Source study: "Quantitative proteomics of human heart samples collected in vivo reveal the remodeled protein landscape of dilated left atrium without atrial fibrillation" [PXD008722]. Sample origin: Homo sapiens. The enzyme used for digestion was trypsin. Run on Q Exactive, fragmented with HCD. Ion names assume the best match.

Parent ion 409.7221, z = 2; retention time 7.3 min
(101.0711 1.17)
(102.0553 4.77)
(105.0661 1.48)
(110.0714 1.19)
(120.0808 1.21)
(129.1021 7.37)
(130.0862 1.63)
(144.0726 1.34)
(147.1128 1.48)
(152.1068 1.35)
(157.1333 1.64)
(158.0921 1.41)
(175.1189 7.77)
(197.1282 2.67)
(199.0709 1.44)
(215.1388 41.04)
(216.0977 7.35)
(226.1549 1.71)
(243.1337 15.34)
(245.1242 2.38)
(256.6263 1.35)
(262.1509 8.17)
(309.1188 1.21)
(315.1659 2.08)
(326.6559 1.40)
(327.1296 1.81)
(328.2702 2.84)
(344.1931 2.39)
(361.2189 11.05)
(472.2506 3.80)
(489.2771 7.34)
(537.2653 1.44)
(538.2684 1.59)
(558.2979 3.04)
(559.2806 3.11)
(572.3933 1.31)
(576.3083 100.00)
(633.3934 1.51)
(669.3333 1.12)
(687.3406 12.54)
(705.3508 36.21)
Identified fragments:
- 175.1189: y1
- 262.1509: y2
- 361.2189: y3
- 489.2771: y4
- 576.3083: y5
- 705.3508: y6
- 243.1337: b2
- 158.0921: y1-NH3
- 245.1242: y2-NH3
- 344.1931: y3-NH3
- 472.2506: y4-NH3
- 558.2979: y5-H2O
- 559.2806: y5-NH3
- 687.3406: y6-H2O
- 215.1388: a2
- 216.0977: int(SQ)
- 315.1659: int(SQV)
- 101.0711: imm(Q)
- 102.0553: imm(E)
Suggested sequence: LESQVSR, near certain, 99%
Elemental formula: C33H59N11O13
Calculated monoisotopic mass: 817.4294 Da
Error: +0.3 ppm
Intensity explained: 87%
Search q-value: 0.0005
Species: Homo sapiens
Observed mass: 817.430 Da